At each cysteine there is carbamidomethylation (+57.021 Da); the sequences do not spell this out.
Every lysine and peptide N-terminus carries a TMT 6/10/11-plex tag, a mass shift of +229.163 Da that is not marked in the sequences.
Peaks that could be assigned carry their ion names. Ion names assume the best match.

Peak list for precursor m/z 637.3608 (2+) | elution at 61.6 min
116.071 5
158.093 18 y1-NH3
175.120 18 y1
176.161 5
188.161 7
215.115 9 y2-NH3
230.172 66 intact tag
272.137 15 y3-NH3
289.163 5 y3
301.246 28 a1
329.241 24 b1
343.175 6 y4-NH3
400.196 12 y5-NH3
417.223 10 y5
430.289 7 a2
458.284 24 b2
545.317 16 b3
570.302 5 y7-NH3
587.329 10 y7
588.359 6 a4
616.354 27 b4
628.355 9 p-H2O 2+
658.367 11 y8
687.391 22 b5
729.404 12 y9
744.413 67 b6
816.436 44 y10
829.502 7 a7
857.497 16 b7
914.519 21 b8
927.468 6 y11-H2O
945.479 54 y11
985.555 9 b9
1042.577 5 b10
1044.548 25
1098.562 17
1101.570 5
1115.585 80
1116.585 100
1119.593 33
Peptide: VESAAGIGAGGR
Match confidence: 0.99
Precursor error: +6.4 ppm
From protein: Xanthine/uracil/vitamin C permease (Dhaf_4073, B8FT66)
Location: 342-353
Organism: Desulfitobacterium hafniense
Neutral mass: 1272.707 Da
Order taken from the database: none

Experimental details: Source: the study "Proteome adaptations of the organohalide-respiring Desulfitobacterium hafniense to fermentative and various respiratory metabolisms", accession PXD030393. Material from Desulfitobacterium hafniense DCB-2 was analysed. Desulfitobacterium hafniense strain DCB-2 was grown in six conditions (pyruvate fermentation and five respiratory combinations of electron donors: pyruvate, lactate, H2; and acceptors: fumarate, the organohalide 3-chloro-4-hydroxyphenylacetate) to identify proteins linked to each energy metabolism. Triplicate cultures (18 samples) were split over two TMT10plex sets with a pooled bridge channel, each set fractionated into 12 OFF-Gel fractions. Sample details: strain: DCB-2; material: cells; extract: OFF-Gel peptide fraction; fraction: 08. Peptides were generated by digestion with trypsin. Setup: Orbitrap Fusion Lumos, HCD.